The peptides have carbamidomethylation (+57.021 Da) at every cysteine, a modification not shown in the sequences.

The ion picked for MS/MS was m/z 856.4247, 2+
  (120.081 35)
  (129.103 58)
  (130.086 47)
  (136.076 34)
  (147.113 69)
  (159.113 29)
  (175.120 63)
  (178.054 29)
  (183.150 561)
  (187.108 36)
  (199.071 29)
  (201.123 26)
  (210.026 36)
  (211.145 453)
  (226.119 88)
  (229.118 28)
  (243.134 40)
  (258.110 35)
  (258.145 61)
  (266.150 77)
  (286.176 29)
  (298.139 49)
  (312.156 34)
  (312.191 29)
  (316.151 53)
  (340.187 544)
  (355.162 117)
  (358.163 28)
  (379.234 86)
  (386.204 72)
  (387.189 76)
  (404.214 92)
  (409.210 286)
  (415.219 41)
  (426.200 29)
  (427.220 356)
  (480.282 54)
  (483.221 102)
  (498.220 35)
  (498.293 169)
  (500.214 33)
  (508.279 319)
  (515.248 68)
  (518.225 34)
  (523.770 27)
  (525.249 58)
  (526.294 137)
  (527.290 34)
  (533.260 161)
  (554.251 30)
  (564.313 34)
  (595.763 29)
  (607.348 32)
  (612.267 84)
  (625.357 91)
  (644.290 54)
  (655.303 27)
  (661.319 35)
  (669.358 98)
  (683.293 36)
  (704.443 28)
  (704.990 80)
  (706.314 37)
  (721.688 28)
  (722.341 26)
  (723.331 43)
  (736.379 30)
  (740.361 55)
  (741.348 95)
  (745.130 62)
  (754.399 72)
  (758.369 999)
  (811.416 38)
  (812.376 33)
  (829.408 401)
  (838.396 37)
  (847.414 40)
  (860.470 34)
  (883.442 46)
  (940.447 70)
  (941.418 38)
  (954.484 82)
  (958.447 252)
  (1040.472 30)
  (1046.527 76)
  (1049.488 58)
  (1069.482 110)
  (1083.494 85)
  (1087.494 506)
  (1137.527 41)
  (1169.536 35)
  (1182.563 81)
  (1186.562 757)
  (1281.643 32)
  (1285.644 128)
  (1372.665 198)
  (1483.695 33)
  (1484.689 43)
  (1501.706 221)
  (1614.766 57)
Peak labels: 758.369 = y6+; 1186.562 = y10+; 183.150 = a2+; 340.187 = b3+; 1087.494 = y9+; 211.145 = b2+; 829.408 = y7+; 427.220 = b4+; 508.279 = b5-H2O+; 409.210 = b4-H2O+; 958.447 = y8+; 1501.706 = y13+; 1372.665 = y12+; 498.293 = a5+; 533.260 = y4+; 526.294 = b5+; 1285.644 = y11+; 355.162 = PQE internal; 1069.482 = y9-H2O+; 483.221 = PQEQ internal; 741.348 = y6-NH3+; 404.214 = y3+; 625.357 = b6+; 226.119 = PQ internal; 612.267 = PQEQE internal; 954.484 = b9+; 387.189 = y3-NH3+; 386.204 = y3-H2O+; 754.399 = b7+; 940.447 = y8-H2O+; 147.113 = y1+; 515.248 = y4-H2O+; 258.145 = y2-H2O+; 129.103 = y1-H2O+; 740.361 = y6-H2O+; 644.290 = y5-NH3+; 316.151 = ESV internal; 298.139 = EAP internal; 130.086 = y1-NH3+; 883.442 = b8+; 1484.689 = y13-NH3+; 415.219 = ESVV internal; 243.134 = LE internal; 847.414 = prec-H2O++; 941.418 = y8-NH3+; 187.108 = SV internal; 661.319 = y5+; 258.110 = QE internal; 1169.536 = y10-NH3+; 812.376 = y7-NH3+; 1483.695 = y13-H2O+; 607.348 = b6-H2O+; 312.191 = a3+; 159.113 = SV-CO internal; 286.176 = SVV internal; 426.200 = EAPQ internal; 358.163 = VEE internal; 229.118 = VE internal; 201.123 = VE-CO internal
Putative IDs:
#1 PLESVVEEAPQEQEK, 99%
Mods: none; Formula: C73H118N18O29; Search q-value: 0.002; Observed mass: 1710.835 Da; Order not shown by the fragments: P1-L2, Q13-E14

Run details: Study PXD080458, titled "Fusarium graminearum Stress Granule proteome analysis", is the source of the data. The specimen is from Fusarium graminearum. Experimental condition: extract: stress granule-enriched fraction. Protease for the digest: trypsin. Mass spectrometer: Q Exactive.